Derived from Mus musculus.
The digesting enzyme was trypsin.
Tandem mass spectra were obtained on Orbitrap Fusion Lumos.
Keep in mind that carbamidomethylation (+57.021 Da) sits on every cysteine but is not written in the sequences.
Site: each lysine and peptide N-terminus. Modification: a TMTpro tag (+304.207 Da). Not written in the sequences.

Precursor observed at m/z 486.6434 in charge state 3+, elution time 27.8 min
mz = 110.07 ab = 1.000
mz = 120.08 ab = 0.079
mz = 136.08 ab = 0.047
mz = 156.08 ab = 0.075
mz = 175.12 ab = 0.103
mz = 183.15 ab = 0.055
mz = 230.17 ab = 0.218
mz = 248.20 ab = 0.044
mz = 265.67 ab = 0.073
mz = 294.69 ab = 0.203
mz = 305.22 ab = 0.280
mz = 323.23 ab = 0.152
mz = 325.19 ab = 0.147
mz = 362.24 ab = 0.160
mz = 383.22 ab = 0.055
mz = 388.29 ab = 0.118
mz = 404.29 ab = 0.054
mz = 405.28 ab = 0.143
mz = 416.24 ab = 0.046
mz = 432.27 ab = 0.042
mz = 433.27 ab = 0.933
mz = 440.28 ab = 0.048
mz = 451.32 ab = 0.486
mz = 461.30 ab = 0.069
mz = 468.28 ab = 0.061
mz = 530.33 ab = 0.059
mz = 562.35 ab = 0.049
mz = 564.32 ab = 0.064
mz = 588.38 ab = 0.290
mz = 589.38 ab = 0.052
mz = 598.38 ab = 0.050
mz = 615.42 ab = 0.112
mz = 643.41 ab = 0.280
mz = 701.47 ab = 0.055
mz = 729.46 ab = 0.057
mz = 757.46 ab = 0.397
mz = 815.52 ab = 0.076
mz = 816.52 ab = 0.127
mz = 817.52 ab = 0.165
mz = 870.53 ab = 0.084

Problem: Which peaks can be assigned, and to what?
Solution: 451.32 = y1 +K; 588.38 = y2 +H; 294.69 = y2++; 701.47 = y3 +I; 815.52 = y4 +N; 362.24 = b1 +G; 433.27 = b2 +A; 530.33 = b3 +P; 643.41 = b4 +L; 757.46 = b5 +N; 405.28 = a2; 615.42 = a4; 729.46 = prec++; 325.19 = internal PLN; 110.07 = imm H; 305.22 = tag ion

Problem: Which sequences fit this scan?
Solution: GAPLNIHK, 99%

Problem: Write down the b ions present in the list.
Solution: b1, b2, b3, b4 and b5.

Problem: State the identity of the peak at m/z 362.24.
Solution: You are looking at b1 at m/z 362.24, which corresponds to the first residue (G), charge 1+.